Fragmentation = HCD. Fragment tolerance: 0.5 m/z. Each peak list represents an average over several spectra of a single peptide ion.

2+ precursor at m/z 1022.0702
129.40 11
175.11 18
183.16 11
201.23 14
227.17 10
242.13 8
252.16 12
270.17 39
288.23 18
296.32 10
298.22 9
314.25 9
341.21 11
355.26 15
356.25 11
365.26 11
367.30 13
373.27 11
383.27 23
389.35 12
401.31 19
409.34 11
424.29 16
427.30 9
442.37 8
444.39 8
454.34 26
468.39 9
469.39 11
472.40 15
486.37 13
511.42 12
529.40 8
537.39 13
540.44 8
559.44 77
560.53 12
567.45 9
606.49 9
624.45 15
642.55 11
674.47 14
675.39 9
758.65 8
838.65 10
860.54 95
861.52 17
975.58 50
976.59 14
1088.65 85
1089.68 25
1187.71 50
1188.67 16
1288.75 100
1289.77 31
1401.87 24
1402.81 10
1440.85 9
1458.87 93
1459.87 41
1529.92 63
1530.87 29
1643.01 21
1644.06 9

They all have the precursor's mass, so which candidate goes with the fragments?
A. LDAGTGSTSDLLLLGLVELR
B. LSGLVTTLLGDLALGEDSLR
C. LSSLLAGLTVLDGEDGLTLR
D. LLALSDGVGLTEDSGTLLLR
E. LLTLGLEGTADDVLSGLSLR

C, that is, LSSLLAGLTVLDGEDGLTLR. A count of matched b and y ions gives 2 for A, 5 for B, 17 for C, 7 for D and 4 for E.

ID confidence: firm, 99%
Ions assigned: y1 175.11; y3 389.35; y5 559.44; y6 674.47; y8 860.54; y9 975.58; y10 1088.65; y11 1187.71; y12 1288.75; y13 1401.87; y14 1458.87; y15 1529.92; y16 1643.01; b2 201.23; b4 401.31; b7 642.55; y14-18 1440.85; b2-18 183.16; b4-18 383.27; b6-18 567.45; b7-18 624.45; b9-18 838.65; a4 373.27; a5 486.37; b3-18 or y2-18 270.17; y2 or b3 288.23; y5 iso1 560.53; y8 iso1 861.52; y9 iso1 976.59; y10 iso1 1089.68; y11 iso1 1188.67; y12 iso1 1289.77; y13 iso1 1402.81; y14 iso1 1459.87; y15 iso1 1530.87; y16 iso1 1644.06